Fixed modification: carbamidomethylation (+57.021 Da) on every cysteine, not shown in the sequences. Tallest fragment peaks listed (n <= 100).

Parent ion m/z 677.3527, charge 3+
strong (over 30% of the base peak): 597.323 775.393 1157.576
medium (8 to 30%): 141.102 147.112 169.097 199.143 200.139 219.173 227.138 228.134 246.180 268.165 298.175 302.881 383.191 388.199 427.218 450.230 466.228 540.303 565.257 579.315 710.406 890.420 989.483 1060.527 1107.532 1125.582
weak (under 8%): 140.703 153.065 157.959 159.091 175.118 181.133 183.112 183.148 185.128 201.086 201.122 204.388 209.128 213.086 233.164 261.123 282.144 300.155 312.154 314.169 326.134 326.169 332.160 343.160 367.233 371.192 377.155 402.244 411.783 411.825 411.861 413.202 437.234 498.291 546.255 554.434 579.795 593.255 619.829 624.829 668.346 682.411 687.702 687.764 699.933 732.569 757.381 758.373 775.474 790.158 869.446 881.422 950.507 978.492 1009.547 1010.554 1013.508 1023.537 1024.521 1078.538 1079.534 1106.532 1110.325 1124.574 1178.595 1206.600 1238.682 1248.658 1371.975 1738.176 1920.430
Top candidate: [+42.0106]-AIAELGIYPAVDPLDSTSR [highly likely]
Calculated monoisotopic mass: 2029.0368 Da | Explained intensity: 63% | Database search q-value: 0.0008 | Organism: Mus musculus | Precursor neutral mass: 2029.036 Da
Interpreted peaks: 775.393 [y7] | 1157.576 [y11] | 597.323 [b6] | 890.420 [y8] | 450.230 [y4] | 427.218 [b4] | 199.143 [a2] | 169.097 [internal-PA] | 383.191 [internal-PAVD] | 989.483 [y9] | 565.257 [y5] | 298.175 [b3] | 141.102 [internal-PA-CO] | 710.406 [b7] | 227.138 [b2] | 579.315 [b6-H2O] | 540.303 [b5] | 1060.527 [y10] | 268.165 [internal-PAV] | 388.199 [y7²⁺] | 314.169 [internal-IAE] | 371.192 [internal-AELG] | 201.086 [internal-AE] | 175.118 [y1] | 209.128 [b2-H2O] | 326.169 [internal-DPL] | 757.381 [y7-H2O] | 261.123 [internal-YP] | 682.411 [a7] | 758.373 [y7-NH3] | 213.086 [internal-DP] | 332.160 [internal-YPA] | 185.128 [internal-IA] | 413.202 [internal-PLDS] | 300.155 [internal-ELG] | 282.144 [internal-ELG-H2O] | 312.154 [internal-VDP]

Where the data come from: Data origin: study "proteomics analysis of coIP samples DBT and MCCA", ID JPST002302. The sample under study is from Mus musculus. Conditions of this sample: genotype: wild type; treatment: IgG control pull-down. Digestion of the proteins employed trypsin. The instrument was Q Exactive, and the fragmentation method was HCD.